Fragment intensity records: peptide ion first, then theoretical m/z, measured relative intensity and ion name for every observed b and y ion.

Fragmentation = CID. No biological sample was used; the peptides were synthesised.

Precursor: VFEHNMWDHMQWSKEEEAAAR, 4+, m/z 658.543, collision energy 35
246.1561 7 y2
247.1441 12 b2
314.1479 3 b5(2+)
317.1932 14 y3
323.6614 3 y6(2+)
376.1867 3 b3
379.6682 2 b6(2+)
388.2303 34 y4
392.8596 2 y10(3+)
435.5458 3 y11(3+)
443.1831 5 b10(3+)
452.2302 8 y8(2+)
479.2260 10 y12(3+)
485.8693 5 b11(3+)
495.7462 8 y9(2+)
513.2456 15 b4
517.2729 34 y5
524.9123 44 y13(3+)
530.2213 8 b8(2+)
563.2546 10 y14(3+)
588.7858 41 y10(2+)
598.7507 27 b9(2+)
619.6047 5 b14(3+)
625.2811 41 y15(3+)
627.2885 12 b5
646.3155 54 y6
652.8151 7 y11(2+)
664.2710 5 b10(2+)
668.9612 7 y16(3+)
705.6331 10 b16(3+)
706.9755 59 y17(3+)
718.3354 49 y12(2+)
728.3003 32 b11(2+)
748.6473 7 b17(3+)
752.6618 100 y18(3+)
758.3290 14 b6
772.3264 15 b18(3+)
775.3581 34 y7
786.8648 32 y13(2+)
795.6760 80 y19(3+)
819.6844 3 b20(3+)
821.3399 22 b12(2+)
844.3783 56 y14(2+)
864.8560 24 b13(2+)
903.4531 10 y8
928.9034 19 b14(2+)
937.4180 17 y15(2+)
944.4083 10 b7
990.4850 8 y9
993.4247 5 b15(2+)
1002.9382 15 y16(2+)
1057.9460 2 b16(2+)
1059.4353 31 b8
1176.5643 3 y10
1196.4941 3 b9

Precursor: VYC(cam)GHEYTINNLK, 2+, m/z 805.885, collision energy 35
260.1969 3 y2
263.1390 3 b2
374.2398 5 y3
423.1697 6 b3
433.2425 1 y7(2+)
455.1816 2 b7(2+)
480.1911 3 b4
488.2827 21 y4
566.2933 19 y9(2+)
594.8040 6 y10(2+)
601.3668 15 y5
617.2501 23 b5
619.2690 8 b10(2+)
674.8193 100 y11(2+)
676.2904 17 b11(2+)
702.4145 26 y6
732.8325 15 b12(2+)
746.2927 31 b6
756.3510 32 y12(2+)
865.4778 44 y7
909.3560 25 b7
994.5204 41 y8
1010.4036 11 b8
1123.4877 18 b9
1131.5793 19 y9
1188.6007 34 y10
1237.5306 12 b10
1348.6315 13 y11
1351.5736 10 b11
1464.6576 15 b12

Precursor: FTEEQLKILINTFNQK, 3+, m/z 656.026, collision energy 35
249.1234 6 b2
275.1714 2 y2
376.1903 5 y6(2+)
378.1660 3 b3
389.2143 11 y3
432.7323 8 y7(2+)
438.7267 4 b7(2+)
489.2744 11 y8(2+)
495.2687 11 b8(2+)
507.2086 8 b4
536.2827 29 y4
545.8164 4 y9(2+)
551.8108 39 b9(2+)
608.3528 33 b10(2+)
609.8639 14 y10(2+)
635.2672 13 b5
637.3304 84 y5
665.3743 7 b11(2+)
666.4059 8 y11(2+)
715.8981 16 b12(2+)
730.4352 20 y12(2+)
748.3512 23 b6
751.3734 88 y6
789.4323 12 b13(2+)
794.9565 28 y13(2+)
846.4538 16 b14(2+)
859.4778 100 y14(2+)
864.4574 56 y7
876.4462 13 b7
910.0016 33 y15(2+)
977.5414 12 y8
989.5302 22 b8
1090.6255 5 y9
1102.6143 23 b9
1215.6984 6 b10

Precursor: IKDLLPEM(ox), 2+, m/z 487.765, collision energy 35
166.0532 5 y1
242.1863 2 b2
295.0958 2 y2
357.2133 2 b3
392.1486 100 y3
405.2420 1 b7(2+)
431.2230 3 y7(2+)
470.2973 20 b4
505.2327 12 y4
583.3813 82 b5
680.4341 2 b6
733.3437 3 y6
809.4767 7 b7
861.4387 1 y7

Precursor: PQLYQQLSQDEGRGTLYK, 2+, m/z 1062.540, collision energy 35
310.1761 3 y2
339.2027 14 b3
423.2602 7 y3
502.2660 11 b4
519.7643 4 y9(2+)
524.3079 3 y4
581.3293 11 y5
583.7936 2 y10(2+)
630.3246 14 b5
737.4304 4 y6
747.8810 3 y13(2+)
758.3832 19 b6
772.3786 2 b13(2+)
794.4519 44 y7
800.8893 3 b14(2+)
811.9103 3 y14(2+)
851.4132 12 b15(2+)
871.4672 21 b7
893.4420 22 y15(2+)
907.9552 11 b16(2+)
923.4945 100 y8
949.9839 49 y16(2+)
958.4993 9 b8
989.4869 29 b17(2+)
1014.0132 11 y17(2+)
1038.5215 26 y9
1086.5579 8 b9
1166.5801 17 y10
1201.5848 60 b10
1253.6121 62 y11
1330.6273 10 b11
1366.6962 37 y12
1387.6488 1 b12
1494.7546 16 y13
1543.7500 10 b13
1600.7714 3 b14
1622.8132 12 y14
1701.8191 5 b15
1785.8766 9 y15
1814.9032 8 b16
1898.9607 5 y16

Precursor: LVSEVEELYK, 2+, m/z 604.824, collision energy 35
213.1598 12 b2
300.1918 2 b3
310.1761 4 y2
423.2602 2 y3
429.2344 4 b4
498.7478 7 y8(2+)
528.3028 5 b5
548.2820 2 y9(2+)
552.3028 5 y4
657.3454 2 b6
681.3454 15 y5
780.4138 15 y6
786.3880 1 b7
899.4720 4 b8
909.4564 6 y7
996.4884 100 y8
1062.5354 5 b9
1095.5569 2 y9

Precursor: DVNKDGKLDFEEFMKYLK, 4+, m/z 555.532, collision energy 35
212.1337 1 y3(2+)
215.1026 9 b2
228.1367 1 y5(3+)
229.1239 10 b4(2+)
260.1969 6 y2
276.1812 1 y4(2+)
277.1595 4 y6(3+)
286.6374 1 b5(2+)
315.1481 3 b6(2+)
320.1737 1 y7(3+)
329.1456 7 b3
341.7014 4 y5(2+)
363.1879 1 y8(3+)
378.1926 3 b10(3+)
379.1956 3 b7(2+)
412.2107 4 y9(3+)
415.2357 27 y6(2+)
421.2068 6 b11(3+)
423.2602 16 y3
435.7376 12 b8(2+)
457.2405 27 b4
464.2210 4 b12(3+)
479.7570 19 y7(2+)
488.2477 18 y11(3+)
493.2511 13 b9(2+)
513.2438 12 b13(3+)
530.9460 18 y12(3+)
544.2783 16 y8(2+)
566.7853 7 b10(2+)
572.2675 57 b5
588.2955 16 y14(3+)
599.6223 6 b15(3+)
617.8124 28 y9(2+)
629.2889 13 b6
631.3066 24 b11(2+)
653.9767 21 b16(3+)
675.3259 70 y10(2+)
682.3956 33 y5
691.6714 18 b17(3+)
695.8279 15 b12(2+)
702.0309 18 y17(3+)
731.8680 100 y11(2+)
757.3839 10 b7
769.3621 39 b13(2+)
824.4262 7 y13(2+)
829.4641 9 y6
834.8823 4 b14(2+)
881.9396 7 y14(2+)
898.9298 4 b15(2+)
945.9871 3 y15(2+)
958.5067 6 y7
980.4615 4 b16(2+)

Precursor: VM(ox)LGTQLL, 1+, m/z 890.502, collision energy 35
360.1952 4 b3
373.2445 1 y3
417.2166 2 b4
474.2922 2 y4
518.2643 6 b5
531.3137 4 y5
644.3978 55 y6
646.3229 48 b6
759.4069 100 b7
791.4332 5 y7

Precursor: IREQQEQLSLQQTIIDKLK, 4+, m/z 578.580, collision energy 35
264.1505 4 b4(2+)
270.1924 5 b2
320.2026 3 y8(3+)
328.1797 15 b5(2+)
388.2918 1 y3
392.7010 30 b6(2+)
399.2350 3 b3
400.5835 4 y10(3+)
415.7709 2 y7(2+)
429.5941 2 y11(3+)
456.7303 29 b7(2+)
467.2888 5 y12(3+)
479.8002 2 y8(2+)
503.3188 2 y4
509.9750 7 y13(3+)
513.2723 14 b8(2+)
527.2936 14 b4
543.8295 4 y9(2+)
552.9892 6 y14(3+)
556.7884 3 b9(2+)
595.6754 3 y15(3+)
600.3715 13 y10(2+)
616.4028 4 y5
638.3616 4 y16(3+)
643.8876 91 y11(2+)
655.3522 12 b5
681.3758 3 y17(3+)
700.4296 100 y12(2+)
722.4023 2 b18(3+)
729.4869 2 y6
733.4095 3 y18(3+)
764.4589 98 y13(2+)
784.3948 10 b6
828.9802 38 y14(2+)
830.5346 14 y7
893.0095 3 y15(2+)
912.4534 5 b7

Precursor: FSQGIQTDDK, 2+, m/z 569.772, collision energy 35
235.1077 11 b2
262.1397 18 y2
363.1663 6 b3
377.1667 9 y3
420.1878 7 b4
452.7222 72 y8(2+)
478.2144 33 y4
533.2719 20 b5
606.2729 53 y5
661.3304 11 b6
719.3570 15 y6
762.3781 3 b7
776.3785 100 y7
877.4050 20 b8
904.4371 32 y8
991.4691 12 y9
992.4319 12 b9

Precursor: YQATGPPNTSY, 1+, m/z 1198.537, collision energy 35
521.2354 1 b5
581.2566 5 y5
618.2882 1 b6
678.3093 100 y6
735.3308 44 y7
829.3839 6 b8
836.3785 26 y8
907.4156 33 y9
930.4316 10 b9
1017.4636 10 b10
1035.4741 1 y10

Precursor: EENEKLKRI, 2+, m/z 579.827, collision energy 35
288.2030 14 y2
329.2421 4 y5(2+)
393.7634 7 y6(2+)
416.2980 21 y3
450.7849 46 y7(2+)
502.1780 11 b4
514.2802 100 b8(2+)
515.3062 25 y8(2+)
529.3820 32 y4
657.4770 21 y5
743.3570 4 b6
786.5196 4 y6
900.5625 4 y7

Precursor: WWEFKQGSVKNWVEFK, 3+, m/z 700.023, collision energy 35
294.1812 19 y2
373.1659 13 b2
389.1896 1 b5(2+)
411.7109 3 y6(2+)
423.2238 4 y3
475.7584 3 y7(2+)
481.7296 1 b7(2+)
502.2085 5 b3
522.2922 3 y4
525.2456 4 b8(2+)
568.8086 7 y9(2+)
597.3193 8 y10(2+)
638.8273 15 b10(2+)
649.2769 5 b4
661.3486 7 y11(2+)
708.3715 5 y5
725.3961 9 y12(2+)
777.3719 1 b5
788.8884 3 b12(2+)
798.9303 28 y13(2+)
822.4145 18 y6
838.4226 7 b13(2+)
863.4516 100 y14(2+)
902.9439 41 b14(2+)
905.4304 6 b6
950.5094 6 y7
956.4912 30 y15(2+)
962.4519 4 b7
976.4781 29 b15(2+)
1049.4839 3 b8
1148.5524 6 b9

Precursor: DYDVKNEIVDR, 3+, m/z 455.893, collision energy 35
175.1190 2 y1
195.1108 2 y3(2+)
251.6528 4 y4(2+)
279.0975 16 b2
290.1459 5 y2
373.1956 1 y6(2+)
389.2143 49 y3
394.1245 6 b3
432.6903 8 b7(2+)
437.2431 10 y7(2+)
486.7773 14 y8(2+)
489.2324 16 b8(2+)
493.1929 4 b4
502.2984 5 y4
538.7666 2 b9(2+)
544.2908 100 y9(2+)
596.2800 1 b10(2+)
631.3409 2 y5
864.3734 10 b7